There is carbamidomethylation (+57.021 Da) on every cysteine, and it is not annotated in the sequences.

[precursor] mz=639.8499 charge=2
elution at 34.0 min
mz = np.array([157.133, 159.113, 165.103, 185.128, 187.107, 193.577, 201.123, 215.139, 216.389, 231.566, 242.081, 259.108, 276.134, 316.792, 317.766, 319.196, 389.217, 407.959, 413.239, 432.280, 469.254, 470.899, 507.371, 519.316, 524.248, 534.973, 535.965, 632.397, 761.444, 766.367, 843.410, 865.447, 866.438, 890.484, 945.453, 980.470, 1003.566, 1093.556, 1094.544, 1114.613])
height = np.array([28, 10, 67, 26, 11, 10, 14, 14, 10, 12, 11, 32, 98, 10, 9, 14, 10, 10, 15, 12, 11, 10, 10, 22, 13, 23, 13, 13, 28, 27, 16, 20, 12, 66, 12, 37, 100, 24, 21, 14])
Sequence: FQIEELSLATK, probability 99%
Elemental formula: C58H95N13O19
Calculated monoisotopic mass: 1277.6867 Da
Mass error: -1.1 ppm
Bonds covered: 7 of 10
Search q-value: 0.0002
Protein match: non-specific serine/threonine protein kinase (LOC104213711, A0A1U7V988)
Neutral mass: 1277.685 Da
Residues whose order the peaks leave open: F1-Q2, A9-K11
Peak annotations: 319.20 y3+ | 432.28 y4+ | 519.32 y5+ | 632.40 y6+ | 761.44 y7+ | 890.48 y8+ | 1003.57 y9+ | 276.13 b2+ | 389.22 b3+ | 259.11 b2-NH3+ | 157.13 LA-CO internal | 185.13 LA internal | 201.12 LS internal

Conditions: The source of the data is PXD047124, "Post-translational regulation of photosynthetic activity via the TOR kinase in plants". Species of origin: Nicotiana benthamiana. Experimental condition: material: leaf; treatment: biotin labelling; extract: streptavidin enrichment of biotinylated proteins. Protease: trypsin. Mass spectrometer: Q Exactive. Fragmentation method: HCD.